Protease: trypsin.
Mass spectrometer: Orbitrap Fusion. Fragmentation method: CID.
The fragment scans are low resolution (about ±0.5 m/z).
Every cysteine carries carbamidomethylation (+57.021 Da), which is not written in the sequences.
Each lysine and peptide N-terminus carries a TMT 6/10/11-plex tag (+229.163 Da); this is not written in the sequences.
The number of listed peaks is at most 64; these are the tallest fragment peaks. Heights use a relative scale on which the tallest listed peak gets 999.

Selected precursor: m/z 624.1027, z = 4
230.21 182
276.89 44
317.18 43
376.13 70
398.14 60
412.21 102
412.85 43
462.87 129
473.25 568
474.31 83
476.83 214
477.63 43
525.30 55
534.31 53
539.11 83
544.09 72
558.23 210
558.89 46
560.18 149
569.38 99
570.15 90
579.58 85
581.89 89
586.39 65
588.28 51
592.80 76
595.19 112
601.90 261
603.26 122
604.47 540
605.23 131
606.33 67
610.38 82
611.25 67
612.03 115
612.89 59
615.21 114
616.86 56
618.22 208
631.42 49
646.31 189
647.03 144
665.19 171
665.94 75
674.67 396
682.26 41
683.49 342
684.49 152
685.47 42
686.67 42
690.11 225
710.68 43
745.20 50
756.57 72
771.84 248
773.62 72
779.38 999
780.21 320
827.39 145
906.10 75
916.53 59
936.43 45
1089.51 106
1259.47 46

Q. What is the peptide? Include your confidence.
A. RYNCEYSGPPKPLPK (firm, 99%)

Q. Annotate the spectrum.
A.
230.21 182 none
276.89 44 none
317.18 43 none
376.13 70 y1
398.14 60 none
412.21 102 b4^2+
412.85 43 none
462.87 129 none
473.25 568 y2
474.31 83 y2 iso1
476.83 214 b5^2+
477.63 43 none
525.30 55 none
534.31 53 none
539.11 83 none
544.09 72 none
558.23 210 b6^2+
558.89 46 none
560.18 149 none
569.38 99 y3-NH3 or y6^2+
570.15 90 none
579.58 85 none
581.89 89 none
586.39 65 y3
588.28 51 none
592.80 76 b7-H2O^2+
595.19 112 none
601.90 261 b7^2+
603.26 122 none
604.47 540 b11^3+
605.23 131 none
606.33 67 none
610.38 82 none
611.25 67 none
612.03 115 none
612.89 59 none
615.21 114 none
616.86 56 none
618.22 208 y7^2+
631.42 49 none
646.31 189 b3-NH3 or y8^2+
647.03 144 none
665.19 171 none
665.94 75 none
674.67 396 b13^3+
682.26 41 none
683.49 342 y4
684.49 152 y4 iso1
685.47 42 none
686.67 42 none
690.11 225 y9^2+
710.68 43 none
745.20 50 none
756.57 72 none
771.84 248 y10^2+
773.62 72 none
779.38 999 none
780.21 320 none
827.39 145 none
906.10 75 b11^2+
916.53 59 none
936.43 45 none
1089.51 106 none
1259.47 46 b8

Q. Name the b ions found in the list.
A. b4, b5, b6, b7, b8, b11 and b13.